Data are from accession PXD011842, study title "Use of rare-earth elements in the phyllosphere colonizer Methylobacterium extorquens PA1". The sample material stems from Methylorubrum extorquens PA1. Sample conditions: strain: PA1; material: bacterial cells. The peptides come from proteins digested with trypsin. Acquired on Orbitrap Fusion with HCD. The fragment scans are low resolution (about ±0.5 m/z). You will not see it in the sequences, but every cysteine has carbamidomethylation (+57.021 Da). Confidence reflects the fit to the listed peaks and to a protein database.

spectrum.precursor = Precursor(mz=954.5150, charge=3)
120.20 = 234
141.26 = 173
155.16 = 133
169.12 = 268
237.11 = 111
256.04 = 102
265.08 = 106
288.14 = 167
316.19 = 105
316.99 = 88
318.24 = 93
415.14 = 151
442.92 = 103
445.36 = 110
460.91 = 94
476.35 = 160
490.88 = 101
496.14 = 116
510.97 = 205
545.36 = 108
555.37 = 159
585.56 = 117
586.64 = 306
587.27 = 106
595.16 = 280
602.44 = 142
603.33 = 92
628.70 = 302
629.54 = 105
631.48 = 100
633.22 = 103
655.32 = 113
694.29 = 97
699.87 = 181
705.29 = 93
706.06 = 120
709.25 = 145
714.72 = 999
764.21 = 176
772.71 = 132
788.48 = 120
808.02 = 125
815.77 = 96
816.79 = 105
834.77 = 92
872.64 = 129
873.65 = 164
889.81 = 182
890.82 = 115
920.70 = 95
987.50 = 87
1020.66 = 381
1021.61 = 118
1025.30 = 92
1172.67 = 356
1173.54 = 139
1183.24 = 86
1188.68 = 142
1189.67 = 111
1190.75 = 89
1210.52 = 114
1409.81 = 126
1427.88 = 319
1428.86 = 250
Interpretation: AVFKVTAATMPAFVPGTPSDGQLVTSLR, high
Mods: none
Formula: C129H209N33O38S
Precursor error: +2.6 ppm
Cleavages seen: 11 of 27
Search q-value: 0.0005
Stretches of unproven order: A1-F3, K4-V5, T6-A8, P11-A12, P15-T17, P18-D20, G21-V24, T25-R28
Fragment assignments:
120.20 = 234 "immonium F"
141.26 = 173 "?"
155.16 = 133 "?"
169.12 = 268 "?"
237.11 = 111 "?"
256.04 = 102 "?"
265.08 = 106 "?"
288.14 = 167 "y2 or y5++"
316.19 = 105 "?"
316.99 = 88 "?"
318.24 = 93 "b3"
415.14 = 151 "?"
442.92 = 103 "?"
445.36 = 110 "b9++"
460.91 = 94 "?"
476.35 = 160 "y4"
490.88 = 101 "?"
496.14 = 116 "?"
510.97 = 205 "b10++"
545.36 = 108 "b5"
555.37 = 159 "?"
585.56 = 117 "?"
586.64 = 306 "?"
587.27 = 106 "?"
595.16 = 280 "b12++"
602.44 = 142 "?"
603.33 = 92 "?"
628.70 = 302 "?"
629.54 = 105 "?"
631.48 = 100 "?"
633.22 = 103 "?"
655.32 = 113 "?"
694.29 = 97 "?"
699.87 = 181 "?"
705.29 = 93 "?"
706.06 = 120 "?"
709.25 = 145 "?"
714.72 = 999 "y14++"
764.21 = 176 "y15++"
772.71 = 132 "?"
788.48 = 120 "b8"
808.02 = 125 "?"
815.77 = 96 "?"
816.79 = 105 "?"
834.77 = 92 "?"
872.64 = 129 "?"
873.65 = 164 "y8"
889.81 = 182 "?"
890.82 = 115 "?"
920.70 = 95 "?"
987.50 = 87 "?"
1020.66 = 381 "b10"
1021.61 = 118 "b10 isotope"
1025.30 = 92 "?"
1172.67 = 356 "y11"
1173.54 = 139 "y11 isotope"
1183.24 = 86 "?"
1188.68 = 142 "b12"
1189.67 = 111 "b12 isotope"
1190.75 = 89 "?"
1210.52 = 114 "?"
1409.81 = 126 "y14-H2O"
1427.88 = 319 "y14"
1428.86 = 250 "y14 isotope"